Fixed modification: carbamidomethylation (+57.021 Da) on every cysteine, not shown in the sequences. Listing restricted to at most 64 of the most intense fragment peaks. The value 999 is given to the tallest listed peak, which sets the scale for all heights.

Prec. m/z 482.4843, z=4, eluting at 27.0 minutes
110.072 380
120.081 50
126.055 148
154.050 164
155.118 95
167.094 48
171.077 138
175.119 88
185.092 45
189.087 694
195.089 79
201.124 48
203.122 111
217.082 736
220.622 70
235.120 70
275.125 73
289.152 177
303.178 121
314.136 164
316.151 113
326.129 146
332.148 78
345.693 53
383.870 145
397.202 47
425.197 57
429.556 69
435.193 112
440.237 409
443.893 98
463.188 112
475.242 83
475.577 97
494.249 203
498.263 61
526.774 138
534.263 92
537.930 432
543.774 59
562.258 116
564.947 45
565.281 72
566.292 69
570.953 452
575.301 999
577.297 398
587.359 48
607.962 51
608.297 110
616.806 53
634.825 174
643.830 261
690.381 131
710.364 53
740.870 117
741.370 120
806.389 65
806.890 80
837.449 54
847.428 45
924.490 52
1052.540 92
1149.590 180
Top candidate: SEVMGHHPGASFLHHQR
Confidence: near certain, 99%
Mods: none | Molecular formula: C83H123N29O23S | Calculated mass: 1925.9067 Da | Source protein: Low-density lipoprotein receptor class A domain-containing protein 4 (LDLRAD4, O15165) | Protein positions: 256-272 | Taxon: Homo sapiens | Residues the ladder does not order: S1-E2
Peak labels:
110.072 380 imm. H
120.081 50 imm. F
126.055 148 ?
154.050 164 ?
155.118 95 ?
167.094 48 int(GH-CO)
171.077 138 ?
175.119 88 y1
185.092 45 ?
189.087 694 a2
195.089 79 int(GH)
201.124 48 ?
203.122 111 ?
217.082 736 b2
220.622 70 y3^2+
235.120 70 int(HP)
275.125 73 int(HH)
289.152 177 y4^2+
303.178 121 y2
314.136 164 ?
316.151 113 b3
326.129 146 int(MGH)
332.148 78 int(GHH)
345.693 53 y5^2+
383.870 145 y10^3+
397.202 47 ?
425.197 57 int(VMGH)
429.556 69 y11^3+
435.193 112 ?
440.237 409 y3
443.893 98 ?
463.188 112 int(MGHH)
475.242 83 y12^3+
475.577 97 y12^3+ isotope
494.249 203 y13^3+
498.263 61 y8^2+
526.774 138 y9^2+
534.263 92 ?
537.930 432 y14^3+
543.774 59 ?
562.258 116 ?
564.947 45 ?
565.281 72 ?
566.292 69 y10-H2O^2+
570.953 452 y15^3+
575.301 999 y10^2+
577.297 398 y4
587.359 48 ?
607.962 51 ?
608.297 110 ?
616.806 53 ?
634.825 174 y11-H2O^2+
643.830 261 y11^2+
690.381 131 y5
710.364 53 ?
740.870 117 y13^2+
741.370 120 y13^2+ isotope
806.389 65 y14^2+
806.890 80 y14^2+ isotope
837.449 54 y6
847.428 45 ?
924.490 52 y7
1052.540 92 y9
1149.590 180 y10

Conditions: The sample originates from Homo sapiens. Note that fragmentation was by HCD.